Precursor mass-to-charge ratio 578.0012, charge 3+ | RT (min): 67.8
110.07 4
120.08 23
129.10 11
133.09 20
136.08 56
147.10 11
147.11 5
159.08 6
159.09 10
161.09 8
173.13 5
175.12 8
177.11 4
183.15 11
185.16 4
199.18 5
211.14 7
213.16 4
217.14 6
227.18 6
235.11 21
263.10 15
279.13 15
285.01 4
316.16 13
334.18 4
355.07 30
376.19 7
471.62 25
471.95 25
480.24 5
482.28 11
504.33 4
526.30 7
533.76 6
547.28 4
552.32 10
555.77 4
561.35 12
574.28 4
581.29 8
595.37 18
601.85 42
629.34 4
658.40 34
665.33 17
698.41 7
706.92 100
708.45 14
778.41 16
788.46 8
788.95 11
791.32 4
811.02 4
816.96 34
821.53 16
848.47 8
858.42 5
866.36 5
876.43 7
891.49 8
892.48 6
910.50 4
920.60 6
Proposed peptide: VGYPLVVRPSYVLGGR (prob. 0.99)
Mods: none | Monoisotopic mass: 1730.9832 Da | Precursor error: -0.8 ppm | Bond coverage: 8 of 15 | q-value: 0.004 | Neutral mass: 1730.982 Da | Residues the ladder does not order: V7-R8, P9-G15
Peak identities: 175.12 = y1, 848.47 = y8, 552.32 = y10++, 601.85 = y11++, 658.40 = y12++, 706.92 = y13++, 471.62 = y13+++, 788.46 = y14++, 816.96 = y15++, 698.41 = y13-NH3++, 526.30 = b10-NH3++, 129.10 = a2, 183.15 = PL-CO internal, 185.16 = LV-CO internal, 211.14 = PL internal, 213.16 = LV internal, 136.08 = immonium Y, 471.95 = y13+++ M+1, 788.95 = y14++ M+1

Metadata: Proteolysis: trypsin. MS/MS on LTQ Orbitrap, fragmentation by HCD.